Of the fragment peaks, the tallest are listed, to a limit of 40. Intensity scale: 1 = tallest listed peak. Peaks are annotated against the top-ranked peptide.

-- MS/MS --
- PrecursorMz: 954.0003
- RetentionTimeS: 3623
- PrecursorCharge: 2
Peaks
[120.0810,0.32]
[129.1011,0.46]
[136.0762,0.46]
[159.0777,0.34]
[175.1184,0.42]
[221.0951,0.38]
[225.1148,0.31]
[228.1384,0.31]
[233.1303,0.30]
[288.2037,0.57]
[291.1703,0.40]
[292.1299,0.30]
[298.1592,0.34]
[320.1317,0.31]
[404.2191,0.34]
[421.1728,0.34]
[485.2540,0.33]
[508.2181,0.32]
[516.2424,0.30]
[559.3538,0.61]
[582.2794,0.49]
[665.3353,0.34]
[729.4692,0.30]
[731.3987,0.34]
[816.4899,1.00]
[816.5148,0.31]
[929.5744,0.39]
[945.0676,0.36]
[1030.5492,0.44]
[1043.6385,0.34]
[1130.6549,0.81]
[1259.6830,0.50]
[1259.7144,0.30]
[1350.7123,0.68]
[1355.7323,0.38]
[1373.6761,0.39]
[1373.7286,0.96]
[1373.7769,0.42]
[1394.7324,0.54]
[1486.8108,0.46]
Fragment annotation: 175.1184 y1 +R, 288.2037 y2 +I, 559.3538 y5 +TGL, 729.4692 y7 +AV, 816.4899 y8 +S, 929.5744 y9 +I, 1043.6385 y10 +N, 1130.6549 y11 +S, 1259.6830 y12 +E, 1373.7286 y13 +N, 1486.8108 y14 +L, 320.1317 b3 +TAM(ox), 421.1728 b4 +T, 1355.7323 y13-H2O, 516.2424 b5-H2O, 292.1299 a3, 159.0777 int(SA)
Proposed peptide: TAM(ox)TLNESNISAVTGLIR (0.99)
Mods: oxidation on M3
Monoisotopic mass: 1905.9830 Da
Error: +1.6 ppm
Share of listed intensity explained: 48%
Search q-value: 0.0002
Protein's organism: Mus musculus

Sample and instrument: Species: Mus musculus. The proteins had been digested by trypsin. The instrument in this experiment was TripleTOF 5600.